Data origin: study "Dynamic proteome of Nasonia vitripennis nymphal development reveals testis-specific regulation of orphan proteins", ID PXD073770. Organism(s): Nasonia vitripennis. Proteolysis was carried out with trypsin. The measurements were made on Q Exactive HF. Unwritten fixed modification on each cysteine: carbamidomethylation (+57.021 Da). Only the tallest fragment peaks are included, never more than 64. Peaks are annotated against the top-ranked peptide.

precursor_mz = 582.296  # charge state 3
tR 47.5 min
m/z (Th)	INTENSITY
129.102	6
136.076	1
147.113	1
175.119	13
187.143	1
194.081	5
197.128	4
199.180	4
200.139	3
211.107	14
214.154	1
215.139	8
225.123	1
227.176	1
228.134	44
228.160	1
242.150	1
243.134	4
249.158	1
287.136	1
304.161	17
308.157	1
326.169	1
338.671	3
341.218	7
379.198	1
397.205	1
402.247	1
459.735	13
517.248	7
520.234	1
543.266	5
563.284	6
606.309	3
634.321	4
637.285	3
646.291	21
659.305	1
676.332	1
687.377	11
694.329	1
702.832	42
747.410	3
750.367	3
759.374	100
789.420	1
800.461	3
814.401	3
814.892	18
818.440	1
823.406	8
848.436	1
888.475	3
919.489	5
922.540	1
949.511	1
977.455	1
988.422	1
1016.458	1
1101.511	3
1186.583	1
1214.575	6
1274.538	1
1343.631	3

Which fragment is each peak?
y(1) +R: 175.119
y(2) +E: 304.161
y(4) +SE: 520.234
y(5) +R: 676.332
y(5)(2+): 338.671
y(7)(2+) +LE: 459.735
y(8)(2+) +D: 517.248
y(10)(2+) +EE: 646.291
y(11)(2+) +I: 702.832
y(12)(2+) +I: 759.374
y(13)(2+) +Q: 823.406
b(2) +VQ: 228.134
b(3) +I: 341.218
y(2)-NH3: 287.136
y(5)-NH3: 659.305
y(8)-NH3: 1016.458
y(10)-NH3: 1274.538
y(10)-H2O(2+): 637.285
y(12)-H2O(2+): 750.367
y(13)-H2O(2+): 814.401
y(13)-NH3(2+): 814.892
b(2)-NH3: 211.107
a(2): 200.139
internal II-CO: 199.180
internal QI-CO: 214.154
internal IE-CO: 215.139
internal IE-H2O: 225.123
internal II: 227.176
internal QI: 242.150
internal IE: 243.134

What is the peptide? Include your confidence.
* VQIIEEDLERSEER, 0.99